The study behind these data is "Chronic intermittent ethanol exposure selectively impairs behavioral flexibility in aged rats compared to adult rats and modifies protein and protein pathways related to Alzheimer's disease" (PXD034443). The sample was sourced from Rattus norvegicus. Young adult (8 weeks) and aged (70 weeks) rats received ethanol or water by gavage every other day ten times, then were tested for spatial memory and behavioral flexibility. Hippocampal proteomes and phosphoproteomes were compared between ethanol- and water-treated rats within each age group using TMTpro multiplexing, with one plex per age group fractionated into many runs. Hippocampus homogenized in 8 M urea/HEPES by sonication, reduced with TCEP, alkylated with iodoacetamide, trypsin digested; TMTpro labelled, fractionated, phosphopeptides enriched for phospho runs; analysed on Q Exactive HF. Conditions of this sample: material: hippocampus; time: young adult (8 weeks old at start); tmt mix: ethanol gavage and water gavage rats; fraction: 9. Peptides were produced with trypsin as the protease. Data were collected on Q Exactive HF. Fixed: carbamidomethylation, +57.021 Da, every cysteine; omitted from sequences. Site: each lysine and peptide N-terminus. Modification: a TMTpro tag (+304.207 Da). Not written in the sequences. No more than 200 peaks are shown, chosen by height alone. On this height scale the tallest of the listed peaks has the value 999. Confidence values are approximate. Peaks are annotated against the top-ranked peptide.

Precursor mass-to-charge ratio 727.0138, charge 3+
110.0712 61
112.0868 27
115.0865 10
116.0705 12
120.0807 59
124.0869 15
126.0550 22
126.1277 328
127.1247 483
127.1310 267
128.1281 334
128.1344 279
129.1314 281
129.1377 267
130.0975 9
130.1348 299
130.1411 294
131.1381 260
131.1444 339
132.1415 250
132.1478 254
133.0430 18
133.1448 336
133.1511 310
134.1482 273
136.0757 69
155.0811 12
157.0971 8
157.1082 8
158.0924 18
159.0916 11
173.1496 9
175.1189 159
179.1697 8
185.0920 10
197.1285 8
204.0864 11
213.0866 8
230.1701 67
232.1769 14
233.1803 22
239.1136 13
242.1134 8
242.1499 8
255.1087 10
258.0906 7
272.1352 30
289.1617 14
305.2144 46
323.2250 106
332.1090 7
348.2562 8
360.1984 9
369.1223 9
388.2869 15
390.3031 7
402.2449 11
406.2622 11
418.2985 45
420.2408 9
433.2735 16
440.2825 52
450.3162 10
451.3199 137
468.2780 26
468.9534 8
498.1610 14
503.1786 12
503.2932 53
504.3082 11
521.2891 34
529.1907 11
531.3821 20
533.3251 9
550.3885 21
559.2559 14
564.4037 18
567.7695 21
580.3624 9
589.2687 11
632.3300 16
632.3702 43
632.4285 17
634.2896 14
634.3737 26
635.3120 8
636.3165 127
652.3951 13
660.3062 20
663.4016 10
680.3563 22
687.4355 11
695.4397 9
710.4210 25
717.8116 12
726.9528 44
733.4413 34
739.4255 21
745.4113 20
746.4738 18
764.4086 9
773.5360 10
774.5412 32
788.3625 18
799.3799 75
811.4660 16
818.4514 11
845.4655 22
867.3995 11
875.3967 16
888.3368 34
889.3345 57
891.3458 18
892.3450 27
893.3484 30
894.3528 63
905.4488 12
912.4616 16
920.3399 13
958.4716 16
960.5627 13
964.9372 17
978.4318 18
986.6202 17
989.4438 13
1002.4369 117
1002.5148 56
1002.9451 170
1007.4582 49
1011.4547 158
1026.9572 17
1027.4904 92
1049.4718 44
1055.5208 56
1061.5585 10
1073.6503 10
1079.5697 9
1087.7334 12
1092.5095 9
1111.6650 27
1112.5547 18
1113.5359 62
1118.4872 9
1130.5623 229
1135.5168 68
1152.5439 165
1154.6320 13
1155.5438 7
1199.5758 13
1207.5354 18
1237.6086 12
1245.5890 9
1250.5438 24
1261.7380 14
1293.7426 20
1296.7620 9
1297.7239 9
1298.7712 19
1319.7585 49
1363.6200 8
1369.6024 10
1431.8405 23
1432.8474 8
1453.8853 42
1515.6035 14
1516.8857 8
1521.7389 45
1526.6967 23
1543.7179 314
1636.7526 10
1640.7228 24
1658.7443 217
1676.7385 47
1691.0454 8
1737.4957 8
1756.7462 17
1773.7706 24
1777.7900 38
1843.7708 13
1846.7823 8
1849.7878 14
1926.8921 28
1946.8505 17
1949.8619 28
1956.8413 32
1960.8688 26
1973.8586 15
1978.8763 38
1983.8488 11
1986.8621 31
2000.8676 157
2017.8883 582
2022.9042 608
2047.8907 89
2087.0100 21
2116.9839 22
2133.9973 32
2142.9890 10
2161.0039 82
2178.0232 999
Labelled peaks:
immonium R-NH3	112.0868
tag reporter	126.1277
tag reporter	127.1247
tag reporter	127.1310
tag reporter	128.1281
tag reporter	128.1344
tag reporter	129.1314
tag reporter	129.1377
tag reporter	130.1348
tag reporter	130.1411
tag reporter	131.1381
tag reporter	131.1444
tag reporter	132.1415
tag reporter	132.1478
immonium C(cam)	133.0430
tag reporter	133.1448
tag reporter	133.1511
tag reporter	134.1482
immonium Y	136.0757
y1-H2O	157.1082
y1-NH3	158.0924
y1	175.1189
y2-NH3	272.1352
y2	289.1617
intact tag	305.2144
y3	402.2449
b1	406.2622
y4	503.2932
b2	521.2891
internal DYLD(na)	529.1907
y5	632.3300
y10 2+	634.2896
b3	636.3165
b4	799.3799
y7	905.4488
b5	912.4616
b6	1049.4718
y9-H2O	1112.5547
y9-NH3	1113.5359
y9	1130.5623
y10-NH3	1250.5438
y11-NH3	1363.6200
y12-NH3	1526.6967
y12	1543.7179
y13-H2O	1640.7228
y13	1658.7443
b11	1676.7385
y14-NH3	1756.7462
y14	1773.7706
b12	1777.7900
Possible peptides:
1. TDDYLDQPCLETINR and a sodium ion in place of a proton (+21.982 Da), position not fixed by the fragments [strong, 90%]